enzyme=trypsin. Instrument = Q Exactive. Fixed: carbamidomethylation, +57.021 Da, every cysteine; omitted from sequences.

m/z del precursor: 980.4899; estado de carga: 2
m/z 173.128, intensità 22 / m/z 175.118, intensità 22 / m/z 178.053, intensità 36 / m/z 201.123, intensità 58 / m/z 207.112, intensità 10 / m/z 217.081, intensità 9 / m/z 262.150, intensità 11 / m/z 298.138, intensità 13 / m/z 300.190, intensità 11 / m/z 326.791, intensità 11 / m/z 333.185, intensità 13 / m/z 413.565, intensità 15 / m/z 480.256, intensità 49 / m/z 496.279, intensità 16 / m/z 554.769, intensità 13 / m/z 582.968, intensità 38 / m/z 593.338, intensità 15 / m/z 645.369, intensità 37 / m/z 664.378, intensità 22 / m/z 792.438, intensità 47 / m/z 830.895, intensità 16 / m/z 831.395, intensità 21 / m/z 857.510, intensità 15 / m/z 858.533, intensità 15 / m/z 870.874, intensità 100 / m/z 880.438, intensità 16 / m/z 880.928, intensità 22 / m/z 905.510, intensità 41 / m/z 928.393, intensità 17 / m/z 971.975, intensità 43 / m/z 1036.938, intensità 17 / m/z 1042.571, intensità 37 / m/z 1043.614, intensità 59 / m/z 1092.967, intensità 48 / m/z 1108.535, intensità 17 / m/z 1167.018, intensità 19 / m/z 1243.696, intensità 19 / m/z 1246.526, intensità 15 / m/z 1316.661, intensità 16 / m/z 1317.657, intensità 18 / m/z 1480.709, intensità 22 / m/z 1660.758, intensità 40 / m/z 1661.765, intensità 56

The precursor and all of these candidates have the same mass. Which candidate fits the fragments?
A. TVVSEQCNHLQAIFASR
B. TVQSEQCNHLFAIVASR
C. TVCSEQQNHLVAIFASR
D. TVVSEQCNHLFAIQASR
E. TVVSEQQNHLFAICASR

A - TVVSEQCNHLQAIFASR. Count the b and y ions that match: 16 for A, 5 for B, 9 for C, 13 for D and 9 for E.

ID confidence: 99%
Fragment ions:
a2	173.128
y1	175.118
b2	201.123
int(SE)	217.081
y2	262.150
b3	300.190
y3	333.185
y4	480.256
y5	593.338
y6	664.378
y7	792.438
y14^2	830.895
y14^2 M+1	831.395
y15^2	880.438
y8	905.510
prec-17^2	971.975
y9	1042.571
y11	1316.661
y11 M+1	1317.657
b13	1480.709
y14	1660.758
y14 M+1	1661.765